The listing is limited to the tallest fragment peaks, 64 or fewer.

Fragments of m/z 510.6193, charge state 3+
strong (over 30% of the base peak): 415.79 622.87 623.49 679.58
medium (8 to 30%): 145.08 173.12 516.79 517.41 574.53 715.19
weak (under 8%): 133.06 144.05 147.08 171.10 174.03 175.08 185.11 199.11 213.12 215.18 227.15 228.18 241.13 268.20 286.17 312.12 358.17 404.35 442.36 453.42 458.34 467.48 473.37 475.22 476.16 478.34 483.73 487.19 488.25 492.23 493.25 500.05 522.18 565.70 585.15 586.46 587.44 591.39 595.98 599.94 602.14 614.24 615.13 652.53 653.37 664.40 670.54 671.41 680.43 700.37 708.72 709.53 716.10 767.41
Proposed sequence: TALPDVIRGEVGFR
Estimated probability: 0.99
Modifications: none
Elemental formula: C68H112N20O20
Matched intensity: 57%
Backbone bonds with an ion: 9 of 13
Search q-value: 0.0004
Source protein: Extracellular solute-binding protein family 1 (Ccel_2112, B8I424)
Species: Ruminiclostridium cellulolyticum
Observed mass: 1528.836 Da
Residues whose order the peaks leave open: I7-R8, G9-E10, V11-F13
Annotation: 622.87 is y11 2+; 679.58 is y12 2+; 415.79 is y11 3+; 173.12 is b2; 145.08 is a2; 516.79 is y9 2+; 574.53 is y10 2+; 715.19 is y13 2+; 175.08 is y1; 286.17 is b3; 478.34 is y4; 467.48 is y8 2+; 664.40 is y6

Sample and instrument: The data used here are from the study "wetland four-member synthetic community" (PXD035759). Recorded for this sample: organism: Ruminiclostridium cellulolyticum + Desulfovibrio vulgaris + Methanospirillum hungatei + Methanosaeta concilii; strain: H10 + Hildenborough + JF-1 + GP6; material: cells (quad-culture cell pellet); medium: modified VM medium with 10 g/L cellulose. The proteins underwent trypsin digestion. These are HCD spectra acquired on LTQ Orbitrap Elite. Fragment masses are of low resolution, good to about 0.5 m/z.